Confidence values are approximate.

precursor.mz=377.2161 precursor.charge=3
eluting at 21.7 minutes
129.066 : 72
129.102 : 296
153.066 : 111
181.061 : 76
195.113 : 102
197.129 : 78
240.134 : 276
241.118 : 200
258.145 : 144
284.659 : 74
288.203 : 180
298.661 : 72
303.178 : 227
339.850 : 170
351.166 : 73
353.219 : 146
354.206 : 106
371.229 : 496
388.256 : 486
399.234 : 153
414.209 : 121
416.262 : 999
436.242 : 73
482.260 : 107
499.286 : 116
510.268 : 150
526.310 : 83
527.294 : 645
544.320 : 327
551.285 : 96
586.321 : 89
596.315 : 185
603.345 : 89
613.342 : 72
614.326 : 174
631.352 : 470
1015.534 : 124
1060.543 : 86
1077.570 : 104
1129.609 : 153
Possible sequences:
- KEIQSQQRL (99%)
Monoisotopic mass: 1128.6251 Da
Precursor mass error: +1.2 ppm
Organism: Homo sapiens
Precursor neutral mass: 1128.626 Da
Order not fixed by the main ion series: K1-E2, R8-L9
Peaks accounted for: y3 (416.262), y4-NH3 (527.294), b3 (371.229), y5 (631.352), y4 (544.320), b2-H2O (240.134), b2-NH3 (241.118), y2 (288.203), y5-NH3 (614.326), y3-NH3 (399.234), b3-H2O (353.219), b2 (258.145), b4 (499.286), b4-NH3 (482.260), b3-NH3 (354.206), b5 (586.321), y4-H2O (526.310), b5-H2O^2+ (284.659), y5-H2O (613.342)

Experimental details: In terms of species, the sample is from Homo sapiens. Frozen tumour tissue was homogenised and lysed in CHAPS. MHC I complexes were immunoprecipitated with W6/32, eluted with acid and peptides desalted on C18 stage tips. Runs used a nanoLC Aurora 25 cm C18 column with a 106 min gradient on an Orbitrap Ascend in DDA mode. Recorded for this sample: material: primary tumor tissue (large intestine); clinical group: colorectal adenocarcinoma; extract: HLA class I peptides (W6/32 immunoprecipitation). Digestion protocol: none (no protease). Instrument: Orbitrap Ascend.